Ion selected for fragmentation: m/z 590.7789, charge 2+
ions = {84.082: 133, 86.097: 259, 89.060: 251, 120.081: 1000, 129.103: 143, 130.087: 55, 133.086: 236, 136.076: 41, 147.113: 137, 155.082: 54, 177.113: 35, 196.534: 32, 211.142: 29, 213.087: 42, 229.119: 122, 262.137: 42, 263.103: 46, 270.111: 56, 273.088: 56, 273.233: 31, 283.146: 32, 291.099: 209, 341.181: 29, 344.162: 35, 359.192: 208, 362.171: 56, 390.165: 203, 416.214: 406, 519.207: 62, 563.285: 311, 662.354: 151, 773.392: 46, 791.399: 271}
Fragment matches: y1 147.113, y2 262.137, y3 359.192, y4 416.214, y5 563.285, y6 662.354, y7 791.399, b2 291.099, b3 390.165, b4 519.207, y1-H2O 129.103, y1-NH3 130.087, y3-H2O 341.181, y7-H2O 773.392, b2-H2O 273.088, a2 263.103, a3 362.171, int. GP 155.082, int. PD 213.087, int. VE 229.119, int. GPD 270.111, imm(K-NH3) 84.082, imm(F) 120.081
Putative peptide: [Formyl]-DFVEVFGPDK, probability 85%; or anything else, probability 15%
Mods: formylation on the N-terminus; Molecular formula: C55H77N11O18; Backbone bonds with an ion: 8 of 9; Protein match: Alpha-1,4 glucan phosphorylase (SMACR_09126, A0A8S8ZGG3); Measured neutral mass: 1179.543 Da; Residues whose order the peaks leave open: D1-F2

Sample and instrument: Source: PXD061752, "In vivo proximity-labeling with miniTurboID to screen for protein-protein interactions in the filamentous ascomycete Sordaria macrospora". Sample source (organism): Sordaria macrospora. Proteolytic enzyme: trypsin. Spectra were acquired on Q Exactive HF. Charge deconvolution was applied to those fragments whose charge was readable.